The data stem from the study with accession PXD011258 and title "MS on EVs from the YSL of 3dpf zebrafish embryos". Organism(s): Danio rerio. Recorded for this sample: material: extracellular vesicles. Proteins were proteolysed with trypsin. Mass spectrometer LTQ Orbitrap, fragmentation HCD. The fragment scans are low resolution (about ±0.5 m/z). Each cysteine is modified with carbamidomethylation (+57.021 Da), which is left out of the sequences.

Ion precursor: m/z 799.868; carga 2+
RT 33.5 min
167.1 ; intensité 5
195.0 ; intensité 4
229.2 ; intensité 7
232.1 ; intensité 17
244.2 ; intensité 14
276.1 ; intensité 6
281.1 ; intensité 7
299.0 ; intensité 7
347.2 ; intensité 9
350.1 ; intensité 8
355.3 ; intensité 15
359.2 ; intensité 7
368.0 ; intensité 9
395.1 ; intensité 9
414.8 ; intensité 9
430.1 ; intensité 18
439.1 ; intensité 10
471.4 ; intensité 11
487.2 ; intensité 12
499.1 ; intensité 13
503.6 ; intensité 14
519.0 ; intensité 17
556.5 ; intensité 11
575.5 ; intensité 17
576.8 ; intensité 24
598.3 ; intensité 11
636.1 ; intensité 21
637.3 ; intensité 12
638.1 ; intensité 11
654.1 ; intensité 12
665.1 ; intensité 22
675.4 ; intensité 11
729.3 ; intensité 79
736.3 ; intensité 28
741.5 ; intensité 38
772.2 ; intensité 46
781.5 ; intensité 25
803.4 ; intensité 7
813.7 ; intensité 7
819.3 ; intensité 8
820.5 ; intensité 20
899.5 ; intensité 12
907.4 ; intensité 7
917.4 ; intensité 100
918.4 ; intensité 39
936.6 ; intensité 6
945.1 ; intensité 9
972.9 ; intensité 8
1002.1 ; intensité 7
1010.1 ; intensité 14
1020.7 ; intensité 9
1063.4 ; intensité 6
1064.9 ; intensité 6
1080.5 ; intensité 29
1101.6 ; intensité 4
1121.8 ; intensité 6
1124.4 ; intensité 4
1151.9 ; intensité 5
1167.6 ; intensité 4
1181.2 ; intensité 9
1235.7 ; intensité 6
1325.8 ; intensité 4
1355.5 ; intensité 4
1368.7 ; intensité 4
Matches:
1) ACDATYPPGPPNNPK (prob. 0.99)
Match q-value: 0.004
Source protein: Titin isoform X1 (ttn.2, A0AC58GHF7)
Position in protein: 23694-23708
Measured neutral mass: 1597.721 Da
Fragment ions:
244.2,y2
820.5,y8
917.4,y9
1080.5,y10
232.1,b2
347.2,b3
1355.5,b13
803.4,y8-NH3
899.5,y9-H2O
1235.7,y12-NH3
675.4,y13-H2O^2
918.4,y9+i